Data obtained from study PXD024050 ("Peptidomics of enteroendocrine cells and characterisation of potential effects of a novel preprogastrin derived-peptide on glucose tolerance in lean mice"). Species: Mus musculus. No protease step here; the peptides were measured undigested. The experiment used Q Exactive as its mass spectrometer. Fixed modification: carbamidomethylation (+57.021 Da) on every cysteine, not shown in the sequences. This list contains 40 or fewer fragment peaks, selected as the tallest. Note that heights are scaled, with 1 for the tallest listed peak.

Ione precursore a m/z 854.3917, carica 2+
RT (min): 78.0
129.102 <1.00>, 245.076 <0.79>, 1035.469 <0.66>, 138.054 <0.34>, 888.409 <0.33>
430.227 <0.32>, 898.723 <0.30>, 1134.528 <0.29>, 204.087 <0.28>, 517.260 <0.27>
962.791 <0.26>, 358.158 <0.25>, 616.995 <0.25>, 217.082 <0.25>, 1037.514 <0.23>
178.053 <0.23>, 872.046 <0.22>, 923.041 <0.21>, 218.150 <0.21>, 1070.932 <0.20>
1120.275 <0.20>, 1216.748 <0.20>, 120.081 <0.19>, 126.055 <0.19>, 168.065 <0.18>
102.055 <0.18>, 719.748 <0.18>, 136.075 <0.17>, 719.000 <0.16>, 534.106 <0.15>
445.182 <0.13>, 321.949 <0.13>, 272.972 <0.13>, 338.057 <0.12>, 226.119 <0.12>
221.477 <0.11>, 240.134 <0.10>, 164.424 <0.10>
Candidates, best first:
- DELSEVFENQSPDAK [99%]
Chemical formula: C72H110N18O30 | Bonds covered: 8 of 14 | Protein's organism: Mus musculus | Observed mass: 1706.769 Da | Stretches of unproven order: D1-E2, S4-E5, E8-Q10, P12-D13, A14-K15
Peak assignments: y2 218.15; y4 430.23; y5 517.26; y8 888.41; y9 1035.47; y10 1134.53; b2 245.08; b3 358.16; y1-H2O 129.10; a2 217.08; imm E 102.06; imm F 120.08